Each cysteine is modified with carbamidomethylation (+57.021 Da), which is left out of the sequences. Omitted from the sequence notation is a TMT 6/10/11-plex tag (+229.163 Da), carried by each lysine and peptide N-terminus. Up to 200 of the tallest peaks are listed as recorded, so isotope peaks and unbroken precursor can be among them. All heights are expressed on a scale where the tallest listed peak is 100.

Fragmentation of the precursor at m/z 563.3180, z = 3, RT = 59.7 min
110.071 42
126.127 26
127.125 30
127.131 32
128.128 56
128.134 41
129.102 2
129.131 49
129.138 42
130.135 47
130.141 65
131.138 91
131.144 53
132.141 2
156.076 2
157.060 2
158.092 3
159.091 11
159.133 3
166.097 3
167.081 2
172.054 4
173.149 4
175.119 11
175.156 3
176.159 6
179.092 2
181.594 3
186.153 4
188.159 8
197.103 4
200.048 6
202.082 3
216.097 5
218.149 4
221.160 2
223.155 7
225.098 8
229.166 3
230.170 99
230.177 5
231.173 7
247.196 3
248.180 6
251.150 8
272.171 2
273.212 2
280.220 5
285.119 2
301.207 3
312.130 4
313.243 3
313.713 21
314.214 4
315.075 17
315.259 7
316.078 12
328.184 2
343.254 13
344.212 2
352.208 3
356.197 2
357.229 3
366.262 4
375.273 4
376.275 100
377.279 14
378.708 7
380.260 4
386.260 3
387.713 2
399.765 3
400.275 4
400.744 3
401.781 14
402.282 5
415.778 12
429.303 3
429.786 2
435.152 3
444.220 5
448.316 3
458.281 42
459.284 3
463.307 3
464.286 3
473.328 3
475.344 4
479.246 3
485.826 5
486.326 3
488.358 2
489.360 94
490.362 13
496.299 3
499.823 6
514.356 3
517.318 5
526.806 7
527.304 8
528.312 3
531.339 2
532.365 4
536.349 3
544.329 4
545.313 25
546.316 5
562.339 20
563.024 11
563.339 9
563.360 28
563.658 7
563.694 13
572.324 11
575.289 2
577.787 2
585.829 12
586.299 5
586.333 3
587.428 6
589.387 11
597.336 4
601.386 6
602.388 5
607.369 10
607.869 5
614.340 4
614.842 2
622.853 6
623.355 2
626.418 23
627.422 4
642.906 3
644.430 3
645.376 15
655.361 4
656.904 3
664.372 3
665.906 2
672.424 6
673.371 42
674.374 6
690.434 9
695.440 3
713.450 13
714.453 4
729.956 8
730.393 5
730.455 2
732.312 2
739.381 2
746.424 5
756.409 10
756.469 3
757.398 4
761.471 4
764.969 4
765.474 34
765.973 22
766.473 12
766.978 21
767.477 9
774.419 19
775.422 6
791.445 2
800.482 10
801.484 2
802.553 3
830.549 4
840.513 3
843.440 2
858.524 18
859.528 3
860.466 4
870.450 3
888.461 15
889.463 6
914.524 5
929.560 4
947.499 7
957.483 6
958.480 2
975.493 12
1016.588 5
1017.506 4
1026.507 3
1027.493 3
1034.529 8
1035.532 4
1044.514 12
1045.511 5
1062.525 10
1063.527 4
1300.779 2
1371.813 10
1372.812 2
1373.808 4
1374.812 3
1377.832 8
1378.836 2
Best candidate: IDSQTNSSHLK (prob. 99%)
PTMs: only the fixed ones
Chemical formula: C66[13C]8H124N18[15N]2O24
Monoisotopic mass: 1686.9306 Da
Explained intensity: 66%
Measured neutral mass: 1686.932 Da
Order taken from the database: none
Fragment annotation:
- imm(H), 110.071
- reporter, 126.127
- reporter, 127.125
- reporter, 127.131
- reporter, 128.128
- reporter, 128.134
- reporter, 129.131
- reporter, 129.138
- reporter, 130.135
- reporter, 130.141
- reporter, 131.138
- reporter, 131.144
- reporter isotope, 132.141
- internal SH-CO, 197.103
- internal NS, 202.082
- internal SQ, 216.097
- internal HL-CO, 223.155
- internal SH, 225.098
- cleaved tag, 230.170
- cleaved tag isotope, 231.173
- internal HL, 251.150
- internal SSH, 312.130
- y3++, 313.713
- y3++ isotope, 314.214
- a1, 315.259
- b1, 343.254
- y4++, 357.229
- y1, 376.275
- y1 isotope, 377.279
- y5++, 400.744
- b2, 458.281
- b2 isotope, 459.284
- y2, 489.360
- y2 isotope, 490.362
- a3, 517.318
- b3-H2O, 527.304
- b3-H2O isotope, 528.312
- b3, 545.313
- b3 isotope, 546.316
- y8++, 572.324
- y3, 626.418
- y3 isotope, 627.422
- a4, 645.376
- b4-H2O, 655.361
- b4, 673.371
- b4 isotope, 674.374
- y4-H2O, 695.440
- y4, 713.450
- y4 isotope, 714.453
- a5, 746.424
- b5-H2O, 756.409
- b5-NH3, 757.398
- b5, 774.419
- b5 isotope, 775.422
- y5, 800.482
- y5 isotope, 801.484
- a6, 860.466
- b6-H2O, 870.450
- b6, 888.461
- b6 isotope, 889.463
- y6, 914.524
- a7, 947.499
- b7-H2O, 957.483
- b7-H2O isotope, 958.480
- b7, 975.493
- a8, 1034.529
- a8 isotope, 1035.532
- b8-H2O, 1044.514
- b8-H2O isotope, 1045.511
- b8, 1062.525
- b8 isotope, 1063.527

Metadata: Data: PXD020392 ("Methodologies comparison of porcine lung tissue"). In terms of species, the sample is from Sus scrofa domesticus. Lung proteins extracted by boiling in SDS/NP-40 lysis buffer, BCA and in-gel quantitation, TMT 11-plex labelling, peptide fractionation, Orbitrap LC-MS with MS2, SPS-MS3 or RTS-MS3 acquisition. Conditions of this sample: material: lung tissue; tmt mix: control and hydrogen sulfide inhalation lung samples; fraction: fraction 4. The proteins were cleaved with trypsin. Acquisition details: instrument Orbitrap Fusion Lumos, fragmentation HCD.